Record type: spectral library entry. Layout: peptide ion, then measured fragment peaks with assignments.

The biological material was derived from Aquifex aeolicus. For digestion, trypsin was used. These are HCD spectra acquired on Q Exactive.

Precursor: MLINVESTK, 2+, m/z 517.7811
172.115 23
175.119 2
186.124 4 internal-NV-CO
199.180 5 internal-LI-CO
214.118 4 internal-NV
217.137 100 a2
227.175 2 internal-LI
228.134 6 internal-IN
245.132 37 b2
248.160 4 y2
283.144 1
299.061 2
325.187 1
327.202 2 internal-INV
335.192 15 y3
341.217 1 internal-LIN
343.159 2 internal-NVE
358.216 3 b3
387.205 1 y7-NH3^2+
395.718 2 y7^2+
446.223 4 y4-H2O
456.249 2
464.235 12 y4
473.237 2
509.273 1
513.230 2
547.302 2
563.303 14 y5
659.336 1 y6-H2O
660.319 5 y6-NH3
662.329 5
677.346 52 y6
688.311 3
772.420 3 y7-H2O
773.412 2
790.430 84 y7
801.399 2
819.424 2
903.513 21 y8
913.496 1
Certainty: secure

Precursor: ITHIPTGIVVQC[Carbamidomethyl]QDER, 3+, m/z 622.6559
171.112 7 internal-GI
171.149 16
175.119 21 y1
228.134 16 internal-VQ
249.160 8
251.151 8 internal-HI
256.093 7
304.161 49 y2
334.187 7 b3-H2O
352.198 60 b3
354.142 7 y5^2+
360.706 7 b7^2+
369.215 8 internal-IPTG
403.249 11
409.165 13 y6-H2O^2+
417.246 13 b8^2+
418.172 10 y6^2+
419.188 10 y3
437.286 16 a4
465.282 64 b4
547.248 20 y4
702.395 10 b7-H2O
707.277 96 y5
720.404 50 b7
799.399 7
805.491 9 a8
817.330 12 y6-H2O
818.309 42 y6-NH3
819.474 13
833.487 91 b8
835.336 100 y6
870.417 19
872.509 7
899.372 11
932.555 49 b9
934.404 88 y7
968.464 11
969.489 9
1031.598 8
1033.470 18 y8
Certainty: secure

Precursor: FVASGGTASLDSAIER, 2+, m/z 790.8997
159.076 5 internal-AS
173.092 8 internal-TA
175.118 15 y1
183.076 8
197.129 11
201.087 22
215.139 8
219.149 100 a2
226.119 11
226.155 6
244.166 50
247.144 59 b2
270.182 10
294.182 11
304.161 11 y2
318.181 20 b3
356.157 11
363.173 6
409.210 7
417.247 8 y3
488.282 7 y4
575.314 30 y5
659.327 6
690.342 26 y6
803.431 21 y7
890.454 49 y8
891.468 18
920.459 5
961.493 45 y9
1018.514 5
1062.544 23 y10
1119.566 31 y11
1151.578 7
1158.567 9 y12-H2O
1176.585 52 y12
1178.601 6
1245.604 12 y13-H2O
1263.617 59 y13
1316.631 7 y14-H2O
1334.654 74 y14
Certainty: secure

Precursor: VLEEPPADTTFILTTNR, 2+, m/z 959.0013
159.091 5
175.119 5 y1
183.149 3
185.165 17 a2
213.159 22 b2
215.138 4 internal-LT
243.134 6 internal-LE
259.092 10 internal-EE
288.202 8
342.202 10 b3
372.176 5 internal-LEE
381.177 7 internal-PPAD
390.210 4 y3
443.250 3 a4
471.245 5 b4
491.258 9 y4
604.343 9 y5
675.358 5 y12^2+
675.858 5 y12^2+ isotope
715.371 3 y13-NH3^2+
723.883 100 y13^2+
825.939 3
834.922 3
864.495 7 y7
943.480 4
965.541 5 y8
989.933 3
1066.598 10 y9
1088.547 4
1089.563 5
1181.604 6 y10
1252.658 6 y11
1285.645 4
1318.563 4
1349.708 25 y12
1429.747 4 y13-NH3
1446.763 47 y13
1575.793 3 y14
1576.787 4 y14 isotope
1705.855 4
Certainty: secure

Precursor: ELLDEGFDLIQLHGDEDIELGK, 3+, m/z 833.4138
197.128 20
200.139 44
201.123 13 internal-LD-CO
204.134 29 y2
215.139 100 a2
225.123 14 b2-H2O
228.134 33
229.118 28 internal-LD
243.133 55 b2
244.165 23
245.076 23 internal-DE
313.149 28
317.217 25 y3
338.207 13 b3-H2O
341.218 14
412.218 12
427.218 22
453.235 13 b4-H2O
574.283 13
790.423 19 y14^2+
847.931 25 y15^2+
921.466 13 y16^2+
949.976 46 y17^2+
975.462 36 y9
978.525 16
1005.504 15
1014.497 29 y18^2+
1072.012 43 y19^2+
1112.524 42 y10
1128.552 25 y20^2+
1182.610 19
1225.607 20 y11
1255.641 15
1269.649 14
1326.662 54
1336.636 17 y12-NH3
1353.657 20 y12
1354.678 15
1423.695 14
1439.761 24
Certainty: secure